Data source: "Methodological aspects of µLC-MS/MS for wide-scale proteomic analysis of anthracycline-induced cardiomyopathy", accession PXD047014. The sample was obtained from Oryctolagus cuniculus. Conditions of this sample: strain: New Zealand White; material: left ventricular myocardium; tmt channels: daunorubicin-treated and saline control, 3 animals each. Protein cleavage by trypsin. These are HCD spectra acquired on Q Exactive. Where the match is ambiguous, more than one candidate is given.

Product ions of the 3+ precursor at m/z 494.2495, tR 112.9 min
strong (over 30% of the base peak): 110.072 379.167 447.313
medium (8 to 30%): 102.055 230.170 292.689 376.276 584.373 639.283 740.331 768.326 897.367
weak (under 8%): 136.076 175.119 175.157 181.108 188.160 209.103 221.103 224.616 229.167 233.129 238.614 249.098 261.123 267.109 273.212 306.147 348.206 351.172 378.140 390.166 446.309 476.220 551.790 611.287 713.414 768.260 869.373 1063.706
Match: [TMT6plex]-C[Methylthio]PYEEHAK[TMT6plex]
Certainty: 0.99
Also possible: n/a
Modifications: a TMT 6/10/11-plex tag on the N-terminus, methylthio (MMTS) blocking on C1 and a TMT 6/10/11-plex tag on K8; Monoisotopic mass: 1479.7256 Da; Explained intensity: 93%; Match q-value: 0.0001; Protein: Albumin (ALB, P49065); Position in protein: 58-65; Taxon: Oryctolagus cuniculus; Neutral mass: 1479.727 Da
Annotation: immonium E 102.055 | immonium H 110.072 | immonium Y 136.076 | HA-28 internal 181.108 | HA internal 209.103 | whole tag 230.170 | PY-28 internal 233.129 | EH-18 internal 249.098 | PY internal 261.123 | EH internal 267.109 | y3(2+) 292.689 | y4-18(2+) 348.206 | a1 351.172 | y1 376.276 | b1 379.167 | PYE internal 390.166 | y2 447.313 | b2 476.220 | y7(2+) 551.790 | y3 584.373 | a3 611.287 | b3 639.283 | y4 713.414 | a4 740.331 | b4 768.326 | a5 869.373 | b5 897.367